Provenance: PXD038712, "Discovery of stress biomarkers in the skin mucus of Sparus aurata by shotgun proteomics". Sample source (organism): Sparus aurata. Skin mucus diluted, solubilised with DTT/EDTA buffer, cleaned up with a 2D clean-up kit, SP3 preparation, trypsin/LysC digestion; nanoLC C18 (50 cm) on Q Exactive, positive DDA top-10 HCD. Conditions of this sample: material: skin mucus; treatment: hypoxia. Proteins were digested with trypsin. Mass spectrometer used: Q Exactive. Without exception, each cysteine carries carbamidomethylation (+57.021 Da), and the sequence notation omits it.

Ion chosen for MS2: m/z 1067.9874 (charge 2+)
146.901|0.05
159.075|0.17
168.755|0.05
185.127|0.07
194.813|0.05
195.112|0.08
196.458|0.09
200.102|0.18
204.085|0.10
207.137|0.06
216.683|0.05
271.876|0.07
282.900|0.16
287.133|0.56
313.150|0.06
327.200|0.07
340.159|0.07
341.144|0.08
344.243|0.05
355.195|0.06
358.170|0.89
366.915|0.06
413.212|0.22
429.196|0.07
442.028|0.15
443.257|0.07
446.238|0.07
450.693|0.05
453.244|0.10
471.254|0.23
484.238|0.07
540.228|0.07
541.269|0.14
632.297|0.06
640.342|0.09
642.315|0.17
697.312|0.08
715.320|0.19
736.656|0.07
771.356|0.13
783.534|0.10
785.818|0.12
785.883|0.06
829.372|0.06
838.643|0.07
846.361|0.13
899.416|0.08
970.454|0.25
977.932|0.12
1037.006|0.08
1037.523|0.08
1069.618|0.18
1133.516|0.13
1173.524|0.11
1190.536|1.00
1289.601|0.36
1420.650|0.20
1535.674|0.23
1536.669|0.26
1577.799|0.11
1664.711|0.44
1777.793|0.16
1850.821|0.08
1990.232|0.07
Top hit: SAQAIEDMVGYAQETQHEK
Estimated confidence: secure
Not ruled out: none
Mods: none | Chemical formula: C89H139N25O34S | Matched intensity: 70% | Protein: 26S proteasome non-ATPase regulatory subunit 1 (PSMD1, A0A671Z475) | Location: 526-544 | Precursor neutral mass: 2133.960 Da | Order not shown by the fragments: S1-A2, H17-K19
Fragment annotation: 159.075 -> b2, 185.127 -> internal AI, 200.102 -> internal AQ, 287.133 -> b3, 340.159 -> b4-H2O, 341.144 -> b4-NH3, 358.170 -> b4, 413.212 -> y3, 429.196 -> internal AIED, 443.257 -> a5, 453.244 -> b5-H2O, 471.254 -> b5, 541.269 -> y4, 642.315 -> y5, 697.312 -> b7-H2O, 715.320 -> b7, 771.356 -> y6, 846.361 -> b8, 899.416 -> y7, 970.454 -> y8, 1133.516 -> y9, 1190.536 -> y10, 1289.601 -> y11, 1420.650 -> y12, 1535.674 -> y13, 1536.669 -> y13 iso1, 1664.711 -> y14, 1777.793 -> y15